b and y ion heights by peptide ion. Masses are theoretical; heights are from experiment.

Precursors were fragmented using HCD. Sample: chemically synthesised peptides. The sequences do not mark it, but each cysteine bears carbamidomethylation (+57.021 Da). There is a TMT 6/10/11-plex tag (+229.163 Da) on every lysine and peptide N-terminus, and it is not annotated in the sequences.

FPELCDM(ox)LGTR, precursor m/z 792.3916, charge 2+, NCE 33
175.119 0.18 "y1"
377.239 1.00 "b1"
593.308 0.18 "y5"
603.334 0.12 "b3"
716.418 0.12 "b4"
991.476 0.29 "b6"
1207.545 0.24 "y10"

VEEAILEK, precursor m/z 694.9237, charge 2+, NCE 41
329.239 0.43 "b1"
376.276 0.53 "y1"
458.281 0.45 "b2"
505.318 0.33 "y2"
587.324 0.79 "b3"
618.402 0.41 "y3"
658.361 1.00 "b4"
731.486 0.15 "y4"
771.445 0.52 "b5"
802.524 0.14 "y5"
884.529 0.17 "b6"
931.566 0.08 "y6"
1013.572 0.11 "b7"
1060.609 0.10 "y7"

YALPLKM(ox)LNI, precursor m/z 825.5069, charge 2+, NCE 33
246.145 0.02 "y2"
393.234 0.41 "b1"
464.271 0.67 "b2"
537.333 0.05 "y7++"
572.878 0.31 "b6++"
577.355 1.00 "b3"
593.875 0.01 "y8++"
646.396 0.19 "b7++"
674.407 0.03 "b4"
702.938 0.24 "b8++"
759.960 0.32 "b9++"
787.492 0.08 "b5"
863.522 0.04 "y5"
976.606 0.01 "y6"
1073.659 0.31 "y7"
1144.749 0.02 "b6"
1186.743 0.06 "y8"
1257.780 0.07 "y9"

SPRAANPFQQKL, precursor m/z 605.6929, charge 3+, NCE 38
132.102 0.05 "y1"
285.682 0.29 "b3++"
317.202 0.43 "b1"
321.200 0.07 "b4++"
356.719 0.13 "b5++"
373.242 0.04 "y4++"
413.740 0.87 "b6++"
446.776 0.03 "y5++"
462.267 0.70 "b7++"
489.360 0.78 "y2"
495.303 0.42 "y6++"
535.801 0.75 "b8++"
552.324 0.07 "y7++"
570.356 0.05 "b3"
599.830 0.85 "b9++"
617.418 1.00 "y3"
641.393 0.04 "b4"
663.859 0.37 "b10++"
712.430 0.12 "b5"
745.477 0.97 "y4"
749.938 0.37 "y11++"
826.473 0.44 "b6"
892.545 0.26 "y5"
989.598 0.43 "y6"
1070.594 0.12 "b8"
1103.641 0.05 "y7"
1174.678 0.03 "y8"
1198.653 0.11 "b9"
1245.715 0.03 "y9"
1326.712 0.06 "b10"

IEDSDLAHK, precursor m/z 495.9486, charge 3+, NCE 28
257.171 1.00 "y2++"
292.690 0.32 "y3++"
343.254 0.03 "b1"
349.232 0.33 "y4++"
376.276 0.52 "y1"
406.745 0.02 "y5++"
450.261 0.25 "y6++"
472.297 0.04 "b2"
507.775 0.03 "y7++"
513.335 0.61 "y2"
555.785 0.12 "b8++"
572.296 0.03 "y8++"
584.372 0.20 "y3"
587.324 0.19 "b3"
674.356 0.03 "b4"
697.456 0.02 "y4"
789.383 0.72 "b5"
902.467 0.27 "b6"
973.504 0.36 "b7"

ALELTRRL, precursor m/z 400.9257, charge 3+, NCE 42
222.656 0.02 "y3++"
273.180 0.20 "y4++"
288.203 0.11 "y2"
301.207 1.00 "b1"
329.722 0.09 "y5++"
394.243 0.14 "y6++"
414.291 0.73 "b2"
450.785 0.06 "y7++"
543.334 0.43 "b3"
545.352 0.04 "y4"
656.418 0.04 "b4"
757.466 0.01 "b5"
787.478 0.02 "y6"

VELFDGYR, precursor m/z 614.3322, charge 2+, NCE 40
175.119 0.35 "y1"
329.239 0.18 "b1"
338.182 0.02 "y2"
395.204 1.00 "y3"
458.281 0.34 "b2"
510.231 0.03 "y4"
571.365 0.23 "b3"
657.299 0.03 "y5"
718.434 0.07 "b4"
770.383 0.09 "y6"
833.461 0.24 "b5"
890.482 0.13 "b6"
899.426 0.07 "y7"

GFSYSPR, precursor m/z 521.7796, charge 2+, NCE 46
175.119 0.54 "y1"
272.172 0.44 "y2"
287.192 0.37 "b1"
359.204 0.12 "y3"
434.260 0.49 "b2"
521.292 1.00 "b3"
609.299 0.09 "y5"
684.355 0.32 "b4"
756.367 0.04 "y6"
771.387 0.11 "b5"

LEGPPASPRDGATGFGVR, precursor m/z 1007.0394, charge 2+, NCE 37
175.119 0.51 "y1"
274.187 0.03 "y2"
331.209 0.06 "y3"
343.254 0.39 "b1"
472.297 0.64 "b2"
478.277 0.04 "y4"
518.270 0.03 "y10++"
529.318 0.36 "b3"
535.299 0.08 "y5"
566.797 0.04 "y11++"
567.827 0.01 "b9++"
610.313 0.02 "y12++"
625.341 0.07 "b10++"
626.371 0.11 "b4"
636.346 0.04 "y6"
694.357 0.02 "y14++"
707.383 0.04 "y7"
723.424 0.01 "b5"
739.894 0.01 "b13++"
742.884 0.16 "y15++"
764.405 1.00 "y8"
768.404 0.02 "b14++"
771.395 0.79 "y16++"
794.461 0.17 "b6"
835.916 0.04 "y17++"
841.939 0.04 "b15++"
870.449 0.08 "b16++"
879.432 0.14 "y9"
881.493 0.22 "b7"
919.984 0.13 "b17++"
1132.586 0.04 "y11"
1134.647 0.05 "b9"
1219.618 0.02 "y12"
1249.674 0.38 "b10"
1290.655 0.02 "y13"
1377.732 0.02 "b12"
1387.708 0.02 "y14"
1478.780 0.01 "b13"
1484.760 0.01 "y15"
1535.802 0.01 "b14"
1541.782 0.03 "y16"
1682.870 0.01 "b15"
1739.891 0.02 "b16"
1838.960 0.08 "b17"

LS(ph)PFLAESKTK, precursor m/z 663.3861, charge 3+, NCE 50
343.254 1.00 "b1"
376.276 0.66 "y1"
417.794 0.02 "y3++"
461.310 0.12 "y4++"
477.323 0.42 "y2"
525.832 0.04 "y5++"
561.350 0.05 "y6++"
617.892 0.05 "y7++"
691.426 0.03 "y8++"
739.953 0.04 "y9++"
754.374 0.02 "b4"
834.581 0.04 "y3"
921.613 0.08 "y4"
1050.656 0.05 "y5"
1121.693 0.10 "y6"
1234.777 0.03 "y7"